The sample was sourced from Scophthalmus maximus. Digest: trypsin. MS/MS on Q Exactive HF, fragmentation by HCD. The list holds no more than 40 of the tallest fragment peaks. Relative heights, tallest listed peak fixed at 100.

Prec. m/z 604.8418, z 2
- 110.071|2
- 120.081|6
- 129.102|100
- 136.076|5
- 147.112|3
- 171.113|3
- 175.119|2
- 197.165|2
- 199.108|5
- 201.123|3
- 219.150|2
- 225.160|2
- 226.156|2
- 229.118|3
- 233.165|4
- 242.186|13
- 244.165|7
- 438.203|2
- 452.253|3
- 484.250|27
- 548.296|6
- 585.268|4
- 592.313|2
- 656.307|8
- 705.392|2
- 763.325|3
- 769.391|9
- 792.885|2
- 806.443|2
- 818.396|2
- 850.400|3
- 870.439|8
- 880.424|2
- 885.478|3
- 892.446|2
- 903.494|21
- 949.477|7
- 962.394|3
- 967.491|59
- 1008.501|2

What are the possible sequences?
1) LKPTLAFM[Oxidation]SGK, 99%

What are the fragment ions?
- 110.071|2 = ?
- 120.081|6 = Imm-F
- 129.102|100 = y1-H2O
- 136.076|5 = ?
- 147.112|3 = y1
- 171.113|3 = int. PT-CO
- 175.119|2 = ?
- 197.165|2 = ?
- 199.108|5 = int. PT
- 201.123|3 = ?
- 219.150|2 = ?
- 225.160|2 = b2-NH3
- 226.156|2 = int. KP
- 229.118|3 = ?
- 233.165|4 = ?
- 242.186|13 = b2
- 244.165|7 = ?
- 438.203|2 = y4
- 452.253|3 = y9-CH4SO++
- 484.250|27 = y9++
- 548.296|6 = y10++
- 585.268|4 = y5
- 592.313|2 = y6-CH4SO
- 656.307|8 = y6
- 705.392|2 = y7-CH4SO
- 763.325|3 = ?
- 769.391|9 = y7
- 792.885|2 = ?
- 806.443|2 = y8-CH4SO
- 818.396|2 = ?
- 850.400|3 = ?
- 870.439|8 = y8
- 880.424|2 = ?
- 885.478|3 = ?
- 892.446|2 = ?
- 903.494|21 = y9-CH4SO
- 949.477|7 = y9-H2O
- 962.394|3 = ?
- 967.491|59 = y9
- 1008.501|2 = ?

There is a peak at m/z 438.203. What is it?
m/z 438.203 is due to y4, that is, the last 4 residues (MSGK), charge 1+.

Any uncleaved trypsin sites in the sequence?
Missed sites: 0.

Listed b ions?
b2.

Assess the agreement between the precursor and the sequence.
The calculated value is m/z 604.8390, and the resulting error is +4.6 ppm.